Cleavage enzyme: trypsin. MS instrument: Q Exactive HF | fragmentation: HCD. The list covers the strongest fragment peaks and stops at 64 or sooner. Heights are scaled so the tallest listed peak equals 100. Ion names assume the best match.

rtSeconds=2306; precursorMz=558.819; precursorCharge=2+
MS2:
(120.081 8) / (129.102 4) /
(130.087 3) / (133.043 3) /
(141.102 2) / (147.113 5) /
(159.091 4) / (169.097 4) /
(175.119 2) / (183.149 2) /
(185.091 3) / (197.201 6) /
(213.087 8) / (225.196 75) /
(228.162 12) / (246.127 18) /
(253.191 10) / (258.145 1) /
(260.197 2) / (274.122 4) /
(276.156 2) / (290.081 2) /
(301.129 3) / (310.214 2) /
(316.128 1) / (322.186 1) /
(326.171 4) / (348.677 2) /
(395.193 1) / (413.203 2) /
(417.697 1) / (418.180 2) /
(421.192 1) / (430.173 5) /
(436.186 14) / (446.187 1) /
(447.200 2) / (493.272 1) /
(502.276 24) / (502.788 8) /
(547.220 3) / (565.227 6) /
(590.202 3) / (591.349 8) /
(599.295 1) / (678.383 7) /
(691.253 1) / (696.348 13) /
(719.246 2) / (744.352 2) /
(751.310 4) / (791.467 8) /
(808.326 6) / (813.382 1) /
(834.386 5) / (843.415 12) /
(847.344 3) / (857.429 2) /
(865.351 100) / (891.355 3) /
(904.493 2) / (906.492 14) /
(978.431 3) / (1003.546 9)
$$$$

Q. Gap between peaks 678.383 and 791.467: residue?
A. The spacing of 113.084 matches leucine or isoleucine (L/I), whose residue mass is 113.084.

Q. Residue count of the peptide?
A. The peptide has 10 residues.

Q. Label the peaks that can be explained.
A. y1 +K (147.113) | y2 +L (260.197) | y5 +PSF (591.349) | y6 +S (678.383) | y7 +L (791.467) | y8 +D (906.492) | y9 +P (1003.546) | y9^2+ (502.276) | b3 +IPD (326.171) | y1-H2O (129.102) | y1-NH3 (130.087) | y9-H2O^2+ (493.272) | a2 (183.149) | internal PDLS (413.203) | F immonium (120.081)

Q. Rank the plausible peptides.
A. IPDLSPSFLK
Confidence: near certain, 99%

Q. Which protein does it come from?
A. Lipocalin 9 (LCN9, F7AXE4), residues 142 to 151.

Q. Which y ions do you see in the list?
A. y1, y2, y5, y6, y7, y8 and y9.

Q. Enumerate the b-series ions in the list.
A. b3.

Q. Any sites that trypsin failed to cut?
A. None.